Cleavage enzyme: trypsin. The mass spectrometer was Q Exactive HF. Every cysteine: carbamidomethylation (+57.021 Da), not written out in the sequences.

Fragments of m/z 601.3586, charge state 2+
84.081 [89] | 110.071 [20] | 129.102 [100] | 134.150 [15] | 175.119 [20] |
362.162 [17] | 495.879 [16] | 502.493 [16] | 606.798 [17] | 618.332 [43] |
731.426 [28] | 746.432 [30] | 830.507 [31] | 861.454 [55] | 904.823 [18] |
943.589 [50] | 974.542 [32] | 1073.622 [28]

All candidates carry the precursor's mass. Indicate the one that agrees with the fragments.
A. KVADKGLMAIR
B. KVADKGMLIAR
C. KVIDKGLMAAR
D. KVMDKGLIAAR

Option C, KVIDKGLMAAR. Matched fragment ions of the b and y series: 3 for A, 3 for B, 6 for C and 3 for D.

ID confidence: confident, 99%
Fragment matches: 175.119 -> y1 +R, 618.332 -> y6, 746.432 -> y7 +K, 861.454 -> y8 +D, 974.542 -> y9 +I, 1073.622 -> y10 +V, 84.081 -> immonium K-NH3